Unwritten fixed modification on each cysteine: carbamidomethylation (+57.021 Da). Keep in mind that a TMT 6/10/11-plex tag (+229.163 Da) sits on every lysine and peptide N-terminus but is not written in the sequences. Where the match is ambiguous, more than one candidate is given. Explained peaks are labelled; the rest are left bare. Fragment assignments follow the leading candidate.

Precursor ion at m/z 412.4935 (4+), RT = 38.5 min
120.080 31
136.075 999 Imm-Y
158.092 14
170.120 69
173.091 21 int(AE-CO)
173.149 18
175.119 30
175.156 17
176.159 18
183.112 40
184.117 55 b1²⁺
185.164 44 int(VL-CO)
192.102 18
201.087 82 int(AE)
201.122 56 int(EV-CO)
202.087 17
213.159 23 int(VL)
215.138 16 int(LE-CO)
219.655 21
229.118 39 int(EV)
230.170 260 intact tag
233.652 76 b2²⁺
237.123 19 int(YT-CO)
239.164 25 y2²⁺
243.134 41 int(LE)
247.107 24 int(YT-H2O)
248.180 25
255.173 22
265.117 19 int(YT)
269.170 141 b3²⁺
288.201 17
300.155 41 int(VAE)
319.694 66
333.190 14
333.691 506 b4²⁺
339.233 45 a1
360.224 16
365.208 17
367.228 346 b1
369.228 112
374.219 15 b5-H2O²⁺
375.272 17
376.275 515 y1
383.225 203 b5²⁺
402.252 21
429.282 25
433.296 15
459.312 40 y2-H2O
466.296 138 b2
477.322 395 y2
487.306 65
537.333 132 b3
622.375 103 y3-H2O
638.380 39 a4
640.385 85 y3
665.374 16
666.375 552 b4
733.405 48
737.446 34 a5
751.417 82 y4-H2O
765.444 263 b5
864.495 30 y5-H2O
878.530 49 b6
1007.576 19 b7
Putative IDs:
1. HVAEVLEYTK: 0.99
Modifications: only the fixed ones | Chemical formula: C70[13C]8H125N15[15N]2O21 | Theoretical neutral mass: 1645.9445 Da | Matched intensity: 88% | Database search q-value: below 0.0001 | Protein: Eukaryotic translation initiation factor 2 subunit 1 (EIF2S1, P05198) | Protein positions: 114-123

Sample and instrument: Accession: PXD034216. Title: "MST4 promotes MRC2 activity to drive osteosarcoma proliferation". The sample analysed here came from Homo sapiens. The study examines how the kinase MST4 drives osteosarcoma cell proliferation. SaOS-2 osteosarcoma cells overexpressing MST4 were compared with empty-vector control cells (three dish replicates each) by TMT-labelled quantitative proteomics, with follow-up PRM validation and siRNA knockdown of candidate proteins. Experimental condition: strain: SaOS-2; material: osteosarcoma cells; tmt mix: MST4 overexpression and empty vector control, three replicates each. Digest: trypsin. Fragmentation by HCD; spectra measured on Orbitrap Fusion.